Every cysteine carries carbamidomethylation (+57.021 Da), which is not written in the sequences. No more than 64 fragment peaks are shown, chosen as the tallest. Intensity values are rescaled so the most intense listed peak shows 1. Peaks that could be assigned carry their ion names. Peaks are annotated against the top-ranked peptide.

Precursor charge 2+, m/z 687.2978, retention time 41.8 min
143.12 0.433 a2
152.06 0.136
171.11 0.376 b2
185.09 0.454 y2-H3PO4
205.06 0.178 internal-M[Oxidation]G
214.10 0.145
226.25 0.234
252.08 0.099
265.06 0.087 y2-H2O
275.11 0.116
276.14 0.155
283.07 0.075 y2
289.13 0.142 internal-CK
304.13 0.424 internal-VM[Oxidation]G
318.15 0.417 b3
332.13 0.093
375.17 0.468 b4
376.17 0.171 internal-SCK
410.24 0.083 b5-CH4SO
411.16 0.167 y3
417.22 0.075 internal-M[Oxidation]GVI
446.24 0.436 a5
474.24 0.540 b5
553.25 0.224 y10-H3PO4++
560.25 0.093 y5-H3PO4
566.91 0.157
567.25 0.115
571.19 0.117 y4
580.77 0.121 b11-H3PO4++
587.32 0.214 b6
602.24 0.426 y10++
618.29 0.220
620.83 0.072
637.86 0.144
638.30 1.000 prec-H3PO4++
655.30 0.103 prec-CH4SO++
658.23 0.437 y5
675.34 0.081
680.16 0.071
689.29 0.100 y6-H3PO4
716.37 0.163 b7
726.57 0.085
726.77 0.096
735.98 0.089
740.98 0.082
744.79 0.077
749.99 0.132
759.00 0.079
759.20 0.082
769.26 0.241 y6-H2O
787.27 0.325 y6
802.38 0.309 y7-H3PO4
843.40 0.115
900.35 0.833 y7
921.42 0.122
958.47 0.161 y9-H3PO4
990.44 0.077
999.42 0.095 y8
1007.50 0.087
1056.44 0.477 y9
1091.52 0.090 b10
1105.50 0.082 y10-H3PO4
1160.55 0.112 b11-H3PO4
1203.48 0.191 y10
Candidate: AVM[Oxidation]GVIESCKS[Phospho]P
Confidence: 0.99
Runners-up: none in contention
Mods: oxidation on M3 and phosphorylation on S11 | Chemical formula: C53H93N14O22PS2 | Monoisotopic mass: 1372.5768 Da | Explained intensity: 78% | Backbone bonds with an ion: 9 of 11 | Residues the ladder does not order: A1-V2, S11-P12

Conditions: Organism: Arabidopsis thaliana. Recorded for this sample: strain: Col-0; genotype: wild type; material: shoot; treatment: abscisic acid (ABA); dose: 50 µM; time: 90 min; extract: phosphopeptide enrichment (HAMMOC). The digestion used trypsin. How were the spectra acquired? On Q Exactive, using HCD.